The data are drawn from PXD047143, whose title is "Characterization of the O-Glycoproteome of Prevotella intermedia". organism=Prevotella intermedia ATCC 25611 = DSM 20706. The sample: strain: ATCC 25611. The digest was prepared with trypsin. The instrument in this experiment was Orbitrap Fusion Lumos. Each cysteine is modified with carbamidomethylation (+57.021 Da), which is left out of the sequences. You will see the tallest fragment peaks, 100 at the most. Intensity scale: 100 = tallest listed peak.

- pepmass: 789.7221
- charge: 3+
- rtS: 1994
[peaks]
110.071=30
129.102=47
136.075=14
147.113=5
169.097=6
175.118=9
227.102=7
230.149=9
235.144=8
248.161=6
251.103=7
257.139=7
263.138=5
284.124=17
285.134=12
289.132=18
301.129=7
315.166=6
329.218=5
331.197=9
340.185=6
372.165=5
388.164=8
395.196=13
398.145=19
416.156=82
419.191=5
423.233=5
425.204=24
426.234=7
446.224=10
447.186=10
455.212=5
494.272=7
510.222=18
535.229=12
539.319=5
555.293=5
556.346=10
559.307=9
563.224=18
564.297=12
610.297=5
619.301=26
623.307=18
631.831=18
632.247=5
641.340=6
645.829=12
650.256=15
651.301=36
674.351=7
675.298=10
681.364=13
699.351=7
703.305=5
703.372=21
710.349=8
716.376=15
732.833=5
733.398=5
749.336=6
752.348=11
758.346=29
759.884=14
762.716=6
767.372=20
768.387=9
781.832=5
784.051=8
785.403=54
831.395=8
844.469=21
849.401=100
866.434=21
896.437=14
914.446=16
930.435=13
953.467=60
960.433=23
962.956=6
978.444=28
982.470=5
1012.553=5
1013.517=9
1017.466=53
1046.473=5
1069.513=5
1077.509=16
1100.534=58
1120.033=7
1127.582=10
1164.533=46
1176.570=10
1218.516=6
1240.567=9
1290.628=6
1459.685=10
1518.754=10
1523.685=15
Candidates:
1. KTVNLCKPADYVEPEIDM[Oxidation]TK (confidence 99%)
Theoretical neutral mass: 2366.1498 Da
Bonds covered: 18 of 19
Identified fragments:
y1-H2O	129.102
immonium Y	136.075
y1	147.113
b2	230.149
y2	248.161
internal PAD	284.124
internal TVN	315.166
b3	329.218
y3-CH4SO	331.197
internal PEI	340.185
internal NLC	388.164
y3	395.196
y7²⁺	425.204
b4-NH3	426.234
y4-CH4SO	446.224
internal PADY	447.186
internal VEPE	455.212
y4	510.222
b5-NH3	539.319
b10-H2O²⁺	555.293
b5	556.346
y5-CH4SO	559.307
b10²⁺	564.297
y5	623.307
b11²⁺	645.829
internal PADYVE	675.298
b6-NH3	699.351
b6	716.376
y6	752.348
b13²⁺	759.884
p-CH4SO³⁺	768.387
p-NH3³⁺	784.051
y7-CH4SO	785.403
y7-H2O	831.395
b7	844.469
y7	849.401
y8-CH4SO	914.446
y8-H2O	960.433
y16²⁺	962.956
y8	978.444
b9	1012.553
y9-CH4SO	1013.517
y18²⁺	1069.513
y9	1077.509
y19²⁺	1120.033
b10	1127.582
y10-CH4SO	1176.570
y10	1240.567
y13-CH4SO	1459.685
b13	1518.754
y13	1523.685
Likely also present: DYHFSYGTSSIM[Oxidation]R/2 at m/z 790.34, with y1 175.118, b3 416.156, b4 563.224, b5 650.256, y6 710.349, y7 767.372, y8 930.435, y9 1017.466, y10 1164.533